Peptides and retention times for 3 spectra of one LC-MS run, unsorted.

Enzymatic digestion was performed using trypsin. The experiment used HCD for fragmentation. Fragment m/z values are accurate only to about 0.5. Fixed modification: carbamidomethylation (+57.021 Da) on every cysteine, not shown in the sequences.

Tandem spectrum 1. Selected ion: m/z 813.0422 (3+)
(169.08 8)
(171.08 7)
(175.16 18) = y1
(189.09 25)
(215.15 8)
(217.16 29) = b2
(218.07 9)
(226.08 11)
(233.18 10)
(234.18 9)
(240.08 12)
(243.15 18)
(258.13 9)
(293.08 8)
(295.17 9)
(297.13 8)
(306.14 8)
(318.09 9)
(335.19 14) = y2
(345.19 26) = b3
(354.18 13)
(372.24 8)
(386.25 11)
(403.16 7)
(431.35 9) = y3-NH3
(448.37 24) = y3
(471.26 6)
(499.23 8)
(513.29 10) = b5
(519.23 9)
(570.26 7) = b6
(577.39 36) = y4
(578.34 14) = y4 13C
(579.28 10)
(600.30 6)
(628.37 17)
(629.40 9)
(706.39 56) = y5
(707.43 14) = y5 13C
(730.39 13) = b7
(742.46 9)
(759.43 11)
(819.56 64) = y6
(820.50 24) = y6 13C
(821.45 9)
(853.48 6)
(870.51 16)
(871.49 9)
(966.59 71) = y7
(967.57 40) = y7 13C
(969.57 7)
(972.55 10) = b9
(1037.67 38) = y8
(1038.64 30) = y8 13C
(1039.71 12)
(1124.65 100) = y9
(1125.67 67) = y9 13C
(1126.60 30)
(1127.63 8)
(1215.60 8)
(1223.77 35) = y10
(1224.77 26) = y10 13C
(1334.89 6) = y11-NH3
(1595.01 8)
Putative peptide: SEQPAGCLENQVSAFLEEICR, 0.99
Recorded at 104.9 min

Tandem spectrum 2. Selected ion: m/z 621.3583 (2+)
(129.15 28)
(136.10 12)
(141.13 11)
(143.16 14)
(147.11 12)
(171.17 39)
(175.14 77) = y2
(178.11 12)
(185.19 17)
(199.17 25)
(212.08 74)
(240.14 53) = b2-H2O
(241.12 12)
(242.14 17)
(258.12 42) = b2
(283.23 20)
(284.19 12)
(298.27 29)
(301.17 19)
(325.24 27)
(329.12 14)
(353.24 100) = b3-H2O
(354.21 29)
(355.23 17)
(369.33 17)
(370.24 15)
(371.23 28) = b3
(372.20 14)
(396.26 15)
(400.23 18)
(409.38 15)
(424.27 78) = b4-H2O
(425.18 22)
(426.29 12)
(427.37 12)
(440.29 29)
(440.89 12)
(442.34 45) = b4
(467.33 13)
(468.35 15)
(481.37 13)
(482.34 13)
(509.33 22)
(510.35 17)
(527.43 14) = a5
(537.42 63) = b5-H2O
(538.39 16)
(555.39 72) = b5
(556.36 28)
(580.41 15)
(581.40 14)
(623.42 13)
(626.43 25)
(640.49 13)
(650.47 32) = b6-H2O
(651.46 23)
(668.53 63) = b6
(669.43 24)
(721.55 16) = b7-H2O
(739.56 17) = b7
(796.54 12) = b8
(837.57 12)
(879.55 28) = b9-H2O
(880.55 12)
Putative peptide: EQLALIAGTAVVG, 0.99
Recorded at 79.1 min

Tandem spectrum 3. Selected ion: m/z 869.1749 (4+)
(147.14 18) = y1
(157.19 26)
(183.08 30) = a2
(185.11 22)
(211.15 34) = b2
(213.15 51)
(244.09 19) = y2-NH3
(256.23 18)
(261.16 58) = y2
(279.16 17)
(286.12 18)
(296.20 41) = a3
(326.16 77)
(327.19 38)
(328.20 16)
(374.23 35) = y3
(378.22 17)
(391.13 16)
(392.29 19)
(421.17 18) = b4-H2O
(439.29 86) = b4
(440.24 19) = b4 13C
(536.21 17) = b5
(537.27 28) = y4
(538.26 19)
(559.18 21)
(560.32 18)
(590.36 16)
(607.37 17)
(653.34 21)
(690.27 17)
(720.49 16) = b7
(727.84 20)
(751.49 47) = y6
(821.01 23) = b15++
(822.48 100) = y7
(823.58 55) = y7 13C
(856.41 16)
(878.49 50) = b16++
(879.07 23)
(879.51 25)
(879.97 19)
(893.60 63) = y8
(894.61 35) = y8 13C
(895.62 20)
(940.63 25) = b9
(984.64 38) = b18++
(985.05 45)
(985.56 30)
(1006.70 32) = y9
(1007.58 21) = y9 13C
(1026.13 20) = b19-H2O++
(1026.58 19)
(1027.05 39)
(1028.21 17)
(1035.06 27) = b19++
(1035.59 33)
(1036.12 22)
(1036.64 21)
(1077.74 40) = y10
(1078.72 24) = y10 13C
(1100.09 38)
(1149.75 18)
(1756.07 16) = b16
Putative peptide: IPLDPIAGYKEPACDDPDTEQAALAAVDYINK, 0.98
Recorded at 87.6 min